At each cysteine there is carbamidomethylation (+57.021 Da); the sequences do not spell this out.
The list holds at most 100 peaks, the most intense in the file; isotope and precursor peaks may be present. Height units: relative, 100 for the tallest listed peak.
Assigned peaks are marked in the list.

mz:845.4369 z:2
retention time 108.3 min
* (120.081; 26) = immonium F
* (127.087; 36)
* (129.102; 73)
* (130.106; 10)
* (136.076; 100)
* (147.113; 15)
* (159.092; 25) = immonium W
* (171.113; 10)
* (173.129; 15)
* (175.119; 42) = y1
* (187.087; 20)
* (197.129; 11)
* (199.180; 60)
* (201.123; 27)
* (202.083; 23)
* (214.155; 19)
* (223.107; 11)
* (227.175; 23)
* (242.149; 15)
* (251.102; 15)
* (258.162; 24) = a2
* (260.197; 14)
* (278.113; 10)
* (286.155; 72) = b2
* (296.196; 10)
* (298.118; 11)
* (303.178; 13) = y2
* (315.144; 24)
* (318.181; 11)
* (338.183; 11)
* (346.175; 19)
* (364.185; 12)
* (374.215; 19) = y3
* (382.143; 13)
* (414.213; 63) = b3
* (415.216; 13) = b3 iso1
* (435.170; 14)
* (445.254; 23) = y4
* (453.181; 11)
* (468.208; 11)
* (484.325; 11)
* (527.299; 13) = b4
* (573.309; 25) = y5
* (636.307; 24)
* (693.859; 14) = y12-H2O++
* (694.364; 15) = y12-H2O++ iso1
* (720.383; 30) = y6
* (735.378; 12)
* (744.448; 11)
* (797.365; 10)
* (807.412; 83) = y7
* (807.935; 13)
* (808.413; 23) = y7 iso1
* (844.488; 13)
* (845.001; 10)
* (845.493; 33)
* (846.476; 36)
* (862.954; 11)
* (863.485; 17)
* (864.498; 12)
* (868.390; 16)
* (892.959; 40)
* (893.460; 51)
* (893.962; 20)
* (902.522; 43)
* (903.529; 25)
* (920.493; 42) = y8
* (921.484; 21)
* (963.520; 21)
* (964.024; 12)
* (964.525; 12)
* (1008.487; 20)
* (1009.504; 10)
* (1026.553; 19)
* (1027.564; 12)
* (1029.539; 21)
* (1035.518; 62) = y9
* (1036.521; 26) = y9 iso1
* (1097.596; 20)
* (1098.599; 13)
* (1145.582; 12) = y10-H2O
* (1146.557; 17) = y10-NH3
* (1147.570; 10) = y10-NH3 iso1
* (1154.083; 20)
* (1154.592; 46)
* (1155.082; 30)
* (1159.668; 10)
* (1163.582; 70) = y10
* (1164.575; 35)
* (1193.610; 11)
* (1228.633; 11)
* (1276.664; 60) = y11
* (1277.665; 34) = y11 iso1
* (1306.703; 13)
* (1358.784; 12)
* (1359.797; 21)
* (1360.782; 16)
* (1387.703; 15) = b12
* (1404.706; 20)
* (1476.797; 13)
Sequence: VWQLQDLSFQAAQR [99%]
Mods: none
Molecular formula: C76H116N22O22
Precursor error: -2.5 ppm
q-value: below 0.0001
Order not shown by the fragments: V1-W2

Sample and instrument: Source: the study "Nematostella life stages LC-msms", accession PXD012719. The sample comes from Nematostella vectensis. The proteins were cleaved with trypsin. Acquisition details: instrument Q Exactive, fragmentation HCD.